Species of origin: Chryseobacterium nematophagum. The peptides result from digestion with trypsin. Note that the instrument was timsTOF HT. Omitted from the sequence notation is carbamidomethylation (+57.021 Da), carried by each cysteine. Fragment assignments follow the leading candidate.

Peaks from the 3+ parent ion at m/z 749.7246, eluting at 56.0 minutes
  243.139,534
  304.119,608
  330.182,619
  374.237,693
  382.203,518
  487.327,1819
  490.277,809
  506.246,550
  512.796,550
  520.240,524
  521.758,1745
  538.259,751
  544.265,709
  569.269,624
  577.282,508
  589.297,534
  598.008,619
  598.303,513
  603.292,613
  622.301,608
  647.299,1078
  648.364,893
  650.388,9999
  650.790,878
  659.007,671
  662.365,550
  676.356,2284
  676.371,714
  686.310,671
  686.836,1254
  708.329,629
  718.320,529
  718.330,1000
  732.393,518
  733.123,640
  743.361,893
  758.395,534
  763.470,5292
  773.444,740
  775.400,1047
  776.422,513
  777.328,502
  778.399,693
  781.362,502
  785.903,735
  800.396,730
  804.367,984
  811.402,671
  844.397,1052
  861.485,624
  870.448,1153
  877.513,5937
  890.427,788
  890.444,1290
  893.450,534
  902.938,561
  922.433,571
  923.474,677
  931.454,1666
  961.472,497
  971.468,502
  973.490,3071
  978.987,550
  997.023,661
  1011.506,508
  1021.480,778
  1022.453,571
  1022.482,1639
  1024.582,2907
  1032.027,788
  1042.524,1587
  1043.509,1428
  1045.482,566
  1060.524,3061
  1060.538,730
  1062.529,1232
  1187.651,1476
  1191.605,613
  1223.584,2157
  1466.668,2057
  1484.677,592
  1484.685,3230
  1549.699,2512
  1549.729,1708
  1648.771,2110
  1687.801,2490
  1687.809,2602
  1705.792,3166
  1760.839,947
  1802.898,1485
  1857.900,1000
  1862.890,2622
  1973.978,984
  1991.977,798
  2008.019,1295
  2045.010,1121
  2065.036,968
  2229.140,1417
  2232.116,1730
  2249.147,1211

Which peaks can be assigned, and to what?
374.24 [y3 +INK] | 487.33 [y4 +I] | 650.39 [y5 +Y] | 763.47 [y6 +I] | 877.51 [y7 +N] | 1024.58 [y8 +F] | 512.80 [y8++] | 1187.65 [y9 +Y] | 1991.98 [y16] | 1032.03 [y17++ +A] | 490.28 [b5] | 676.36 [b6 +W] | 973.49 [b9 +PEA] | 1060.52 [b10 +S] | 1223.58 [b11 +Y] | 1484.69 [b13 +FN] | 1760.84 [b15 +IY] | 870.45 [y14-H2O++] | 1973.98 [y16-H2O] | 2045.01 [y17-H2O] | 1042.52 [b10-H2O] | 521.76 [b10-H2O++] | 603.29 [b11-H2O++] | 1466.67 [b13-H2O] | 648.36 [a6] | 718.33 [int. PHWPEA]

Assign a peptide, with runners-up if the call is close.
ALAPHWPEASYFNIYIINK
Probability correct: 0.99